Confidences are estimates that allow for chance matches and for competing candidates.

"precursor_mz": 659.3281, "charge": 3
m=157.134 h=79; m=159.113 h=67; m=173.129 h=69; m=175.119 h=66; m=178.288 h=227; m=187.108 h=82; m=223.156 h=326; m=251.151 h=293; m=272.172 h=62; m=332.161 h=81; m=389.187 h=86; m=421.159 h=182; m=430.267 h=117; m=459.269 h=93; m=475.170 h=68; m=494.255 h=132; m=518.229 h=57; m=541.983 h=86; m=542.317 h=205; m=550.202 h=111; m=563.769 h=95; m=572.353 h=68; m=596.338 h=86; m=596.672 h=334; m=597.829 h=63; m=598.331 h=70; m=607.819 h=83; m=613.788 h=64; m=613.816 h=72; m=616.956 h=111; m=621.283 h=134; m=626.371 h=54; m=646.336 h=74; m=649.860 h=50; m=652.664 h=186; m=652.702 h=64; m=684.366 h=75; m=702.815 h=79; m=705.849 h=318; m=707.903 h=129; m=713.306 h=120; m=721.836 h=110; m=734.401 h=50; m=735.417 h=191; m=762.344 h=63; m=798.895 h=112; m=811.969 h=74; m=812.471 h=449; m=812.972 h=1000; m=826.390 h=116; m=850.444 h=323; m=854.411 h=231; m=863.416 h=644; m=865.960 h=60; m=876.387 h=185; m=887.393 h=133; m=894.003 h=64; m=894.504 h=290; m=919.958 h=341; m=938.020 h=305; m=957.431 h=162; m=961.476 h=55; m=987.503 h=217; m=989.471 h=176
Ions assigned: y1 at 175.12; y4 at 459.27; y5 at 572.35; y6 at 735.42; y7 at 850.44; y8 at 987.50; y8^2 at 494.26; y10^2 at 607.82; y14^2 at 798.90; y15^2 at 863.42; y16^2 at 919.96; b2 at 251.15; b7 at 762.34; b8 at 876.39; b9 at 989.47; b10^2 at 563.77; b11^2 at 621.28; b12^2 at 702.82; y15-H2O^2 at 854.41; a2 at 223.16; a9 at 961.48
Putative peptide: HIEIN[-17.0265]GDNLHDYLGVQR
Probability: 0.65
Precursor neutral mass: 1974.962 Da

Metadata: Species of origin: Escherichia coli. Sample conditions: fraction: peptide SEC fraction 10. The protein sample was treated with trypsin for digestion. Data were collected with HCD fragmentation on Orbitrap Fusion Lumos.